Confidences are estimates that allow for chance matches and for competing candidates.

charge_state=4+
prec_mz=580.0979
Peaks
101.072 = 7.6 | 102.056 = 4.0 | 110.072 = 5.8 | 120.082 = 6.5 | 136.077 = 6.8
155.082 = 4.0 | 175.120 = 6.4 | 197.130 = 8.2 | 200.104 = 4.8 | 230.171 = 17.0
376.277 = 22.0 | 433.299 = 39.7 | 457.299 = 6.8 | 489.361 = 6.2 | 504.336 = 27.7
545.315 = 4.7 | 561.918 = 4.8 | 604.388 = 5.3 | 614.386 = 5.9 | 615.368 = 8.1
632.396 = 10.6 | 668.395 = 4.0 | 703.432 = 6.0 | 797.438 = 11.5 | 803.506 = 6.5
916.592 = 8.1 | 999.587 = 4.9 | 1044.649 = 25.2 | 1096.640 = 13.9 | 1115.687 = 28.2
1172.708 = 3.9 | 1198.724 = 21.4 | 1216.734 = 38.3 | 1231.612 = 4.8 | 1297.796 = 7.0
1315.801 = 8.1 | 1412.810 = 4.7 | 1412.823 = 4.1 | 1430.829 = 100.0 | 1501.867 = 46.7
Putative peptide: [TMT6plex]-K[TMT6plex]SELQATVDALAQAGK[TMT6plex]
Confidence: 99%
Lower-ranked matches: none in contention
Theoretical neutral mass: 2316.3621 Da; Bonds covered: 13 of 15; Protein match: Probable fructose-bisphosphate aldolase class 1 (fbaB, Q0K4J5); Protein's organism: Cupriavidus necator; Neutral mass: 2316.362 Da; Stretches of unproven order: K1-E3
Fragment assignments: 101.072 is immonium Q, 102.056 is immonium E, 200.104 is internal QA, 230.171 is cleaved tag, 376.277 is y(1)+, 433.299 is y(2)+, 504.336 is y(3)+, 614.386 is y(4)-H2O+, 615.368 is y(4)-NH3+, 632.396 is y(4)+, 703.432 is y(5)+, 803.506 is b(3)+, 916.592 is b(4)+, 1044.649 is b(5)+, 1115.687 is b(6)+, 1198.724 is b(7)-H2O+, 1216.734 is b(7)+, 1297.796 is b(8)-H2O+, 1315.801 is b(8)+, 1412.810 is b(9)-H2O+, 1430.829 is b(9)+, 1501.867 is b(10)+

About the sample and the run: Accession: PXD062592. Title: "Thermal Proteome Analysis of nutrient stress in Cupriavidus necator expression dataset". In terms of species, the sample is from Cupriavidus necator H16. Conditions of this sample: strain: H16; material: cells. The digest was prepared with trypsin. Instrument = Q Exactive. Fragments with a clear isotope pattern were recalculated as singly charged ions.